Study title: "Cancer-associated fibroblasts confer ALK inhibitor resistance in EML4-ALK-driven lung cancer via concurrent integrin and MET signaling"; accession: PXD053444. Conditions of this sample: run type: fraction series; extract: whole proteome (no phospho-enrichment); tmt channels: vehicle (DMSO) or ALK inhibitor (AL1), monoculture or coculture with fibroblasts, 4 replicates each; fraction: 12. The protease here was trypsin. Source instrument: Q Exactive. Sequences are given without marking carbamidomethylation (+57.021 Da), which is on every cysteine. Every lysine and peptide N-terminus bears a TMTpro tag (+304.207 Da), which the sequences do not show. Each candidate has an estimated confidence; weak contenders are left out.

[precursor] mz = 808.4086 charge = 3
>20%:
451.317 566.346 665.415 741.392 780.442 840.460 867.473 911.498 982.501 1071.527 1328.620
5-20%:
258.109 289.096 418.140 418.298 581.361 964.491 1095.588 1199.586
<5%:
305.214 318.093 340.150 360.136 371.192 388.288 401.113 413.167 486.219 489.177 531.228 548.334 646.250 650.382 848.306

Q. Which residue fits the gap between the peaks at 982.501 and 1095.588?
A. Between the peaks lies a gap of 113.087, matching leucine or isoleucine (L/I), for which the residue mass is 113.084.

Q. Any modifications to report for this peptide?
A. No reportable modification.

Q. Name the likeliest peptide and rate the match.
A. IYCVACQELDSDVDK
Assignment confidence: 99%
Next best: none found

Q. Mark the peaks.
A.
- y1, 451.317
- y2, 566.346
- y3, 665.415
- y4, 780.442
- y5, 867.473
- y6, 982.501
- y7, 1095.588
- b1, 418.298
- b2, 581.361
- b3, 741.392
- b4, 840.460
- b5, 911.498
- b6, 1071.527
- b7, 1199.586
- b8, 1328.620
- y2-H2O, 548.334
- y6-H2O, 964.491
- int. QE, 258.109
- int. CQ, 289.096
- int. DSD, 318.093
- int. ACQ, 360.136
- int. QEL, 371.192
- int. CQE, 418.140
- int. QELD, 486.219
- int. ACQE, 489.177
- whole tag, 305.214

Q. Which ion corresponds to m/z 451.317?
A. The peak at m/z 451.317 is assigned to y1, which represents the last residue (K), charge 1+.

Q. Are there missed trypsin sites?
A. No site was missed.

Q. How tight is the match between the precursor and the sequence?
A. m/z calculated: 808.4075. Resulting error: +1.4 ppm.